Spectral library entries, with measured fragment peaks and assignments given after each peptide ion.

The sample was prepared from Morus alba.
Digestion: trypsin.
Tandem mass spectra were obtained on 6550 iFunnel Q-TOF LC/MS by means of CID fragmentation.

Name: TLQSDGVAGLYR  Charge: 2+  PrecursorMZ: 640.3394
101.070,340 [imm. Q];101.104,65;110.070,184;129.103,163;142.118,108
173.125,163;175.073,103;186.119,67;187.114,64;187.143,612 [a2]
209.093,149;215.138,999 [b2];232.159,82;251.146,142;271.124,78
311.288,65;315.204,124 [a3];321.157,75 [y2-17];324.116,70;338.191,158
343.198,219 [b3];367.116,77;430.232,66 [b4];444.203,81;470.182,106
471.933,67;477.320,71;504.349,190;507.247,133;508.280,255 [y4]
515.259,131;524.762,222 [y10-17^2];533.271,235 [y10^2];533.707,118;533.763,140
535.373,69;547.177,223;552.153,180;571.010,76;573.304,109
577.973,69;579.328,440 [y5];603.209,104;604.363,151;606.398,190
609.303,111;622.313,79;628.595,149;631.334,93 [precursor-18^2];632.316,92
634.303,136;679.402,80;701.331,243;735.414,275 [y7];771.963,89
772.378,82 [b8];788.924,97;838.907,67;850.430,170 [y8];937.477,366 [y9]
938.472,381 [y9 13C];1048.507,99 [y10-17];1065.521,192 [y10];1081.557,104
P(correct): 99%

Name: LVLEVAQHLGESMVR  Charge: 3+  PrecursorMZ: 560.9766
72.080,285 [imm. V];84.079,26;86.096,533 [imm. L/I];101.069,33;102.053,35
110.070,33 [imm. H];140.067,16;147.110,27;173.127,107;175.117,43 [y1]
185.164,999 [a2];187.145,16;201.122,83;213.159,646 [b2];215.137,72
243.131,106;299.169,18 [int(VAQ)];302.171,17;326.243,49 [b3];327.242,19
342.202,43 [int(VLE)];343.195,18;371.189,17;405.221,17;413.242,24 [int(LEVA)]
427.286,22;446.249,16;455.286,30 [b4];461.275,34;464.739,59 [y8^2]
478.237,18;488.299,23;490.257,35 [y13^3];490.590,58 [y13^3 13C];492.269,28
519.754,24 [y9-18^2];520.250,34 [y9-17^2];528.766,28 [y9^2];541.296,16;546.762,17
547.254,26;552.258,19;556.009,16;564.286,95 [y10^2];613.821,191 [y11^2]
669.336,27 [y12-18^2];669.835,42 [y12-17^2];678.342,289 [y12^2];725.881,17 [y13-18^2];726.370,19 [y13-17^2]
733.457,34;734.884,747 [y13^2];754.352,17;784.413,100 [y14^2];785.405,22
791.407,67 [y7];791.432,36;820.500,22;885.501,18;921.536,73
928.467,60 [y8];1056.510,26 [y9];1127.563,17 [y10];1129.554,17
P(correct): 99%

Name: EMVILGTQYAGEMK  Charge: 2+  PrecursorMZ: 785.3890
72.042,191;72.082,356 [imm. V];86.096,137 [imm. L/I];110.067,137;120.079,325
181.046,108;185.095,73;214.117,69;221.089,78;231.114,227 [int(MV)]
244.076,83;261.087,594 [b2];278.150,198 [y2];279.149,71;281.223,74
342.149,92 [b3-18];360.156,999 [b3];388.158,84;428.186,112;457.279,104
464.225,112 [y4];473.243,276 [b4];499.363,81;535.256,85 [y5];568.310,172 [b5-18]
577.670,111;586.325,187 [b5];588.815,81;596.811,84 [y11-18^2];597.298,194 [y11-17^2]
600.326,122;628.328,163;629.927,69;636.578,71;647.508,104
673.612,140;696.444,115;698.313,153 [y6];719.336,122;726.379,94 [b7-18]
731.825,139;735.862,193;736.747,96;743.781,107;752.241,98
754.295,104;767.885,139;776.893,85;778.884,166;781.124,87
826.361,101 [y7];831.373,79;879.269,198;913.486,104;918.922,79
927.437,117 [y8];928.408,110;966.433,86 [y9-18];983.565,150;984.445,629 [y9]
1097.526,453 [y10];1210.622,207 [y11];1255.622,143;1309.697,128 [y12]
P(correct): 99%